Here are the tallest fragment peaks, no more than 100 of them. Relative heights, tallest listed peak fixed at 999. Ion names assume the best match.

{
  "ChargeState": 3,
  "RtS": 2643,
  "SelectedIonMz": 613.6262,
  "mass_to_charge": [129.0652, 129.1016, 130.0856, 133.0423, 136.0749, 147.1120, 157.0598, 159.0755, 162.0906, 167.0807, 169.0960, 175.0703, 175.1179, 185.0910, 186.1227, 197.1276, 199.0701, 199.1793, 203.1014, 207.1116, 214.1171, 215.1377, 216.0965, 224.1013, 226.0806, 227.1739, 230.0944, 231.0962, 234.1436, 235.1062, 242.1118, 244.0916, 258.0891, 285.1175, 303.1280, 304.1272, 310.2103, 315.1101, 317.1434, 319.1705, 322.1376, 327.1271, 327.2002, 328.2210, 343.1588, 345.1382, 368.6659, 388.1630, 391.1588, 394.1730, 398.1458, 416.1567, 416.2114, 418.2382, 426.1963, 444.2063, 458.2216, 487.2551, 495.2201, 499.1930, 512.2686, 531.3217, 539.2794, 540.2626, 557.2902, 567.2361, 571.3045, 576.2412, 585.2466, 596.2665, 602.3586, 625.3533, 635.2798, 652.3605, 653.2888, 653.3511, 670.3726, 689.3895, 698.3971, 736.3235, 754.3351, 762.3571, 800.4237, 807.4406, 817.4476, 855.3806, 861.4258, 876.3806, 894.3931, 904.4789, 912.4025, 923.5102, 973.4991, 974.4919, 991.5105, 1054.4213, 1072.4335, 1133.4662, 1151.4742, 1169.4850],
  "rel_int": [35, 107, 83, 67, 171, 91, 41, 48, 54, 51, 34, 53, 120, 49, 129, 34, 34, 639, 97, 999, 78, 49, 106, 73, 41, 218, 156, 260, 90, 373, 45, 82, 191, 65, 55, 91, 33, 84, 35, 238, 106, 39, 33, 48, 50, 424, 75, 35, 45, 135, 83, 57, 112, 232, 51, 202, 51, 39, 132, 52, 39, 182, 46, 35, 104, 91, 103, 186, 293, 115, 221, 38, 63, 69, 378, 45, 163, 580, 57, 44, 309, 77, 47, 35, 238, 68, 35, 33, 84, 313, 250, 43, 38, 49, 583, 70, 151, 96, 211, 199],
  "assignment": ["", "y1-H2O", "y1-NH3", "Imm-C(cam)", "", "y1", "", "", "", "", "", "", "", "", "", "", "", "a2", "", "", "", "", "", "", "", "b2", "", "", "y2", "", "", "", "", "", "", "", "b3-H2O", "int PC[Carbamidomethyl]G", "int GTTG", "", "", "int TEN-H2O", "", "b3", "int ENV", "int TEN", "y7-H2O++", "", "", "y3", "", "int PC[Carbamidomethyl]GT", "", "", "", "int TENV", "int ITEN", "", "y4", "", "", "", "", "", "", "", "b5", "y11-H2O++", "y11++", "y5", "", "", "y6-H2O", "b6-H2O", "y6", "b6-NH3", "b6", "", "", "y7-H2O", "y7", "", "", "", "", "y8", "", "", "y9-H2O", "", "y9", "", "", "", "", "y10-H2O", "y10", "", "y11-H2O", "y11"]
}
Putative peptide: IITENVPC[Carbamidomethyl]GTTGTTC[Carbamidomethyl]SK
Probability: 0.99
Theoretical neutral mass: 1837.8550 Da
Bonds covered: 14 of 16
Taxon: Sparus aurata
Neutral mass: 1837.857 Da
Order not shown by the fragments: E4-N5
Probably mixed in: SFSSQSAIVGSR, 2+, precursor 613.31. Ions: y1 175.12, b2 235.11, y3 319.17, b3 322.14, y4 418.24, y5 531.32, y6 602.36, y7 689.39, y8 817.45, y9 904.48, y10 991.51

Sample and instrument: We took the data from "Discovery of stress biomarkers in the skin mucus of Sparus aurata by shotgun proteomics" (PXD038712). The sample was prepared from Sparus aurata. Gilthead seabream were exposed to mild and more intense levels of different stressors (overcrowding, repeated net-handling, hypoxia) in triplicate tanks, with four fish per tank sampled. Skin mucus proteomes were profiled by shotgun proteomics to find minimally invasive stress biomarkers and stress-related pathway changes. Experimental condition: material: skin mucus; treatment: repeated net-handling. For digestion, trypsin was used. The measurements were made on Q Exactive.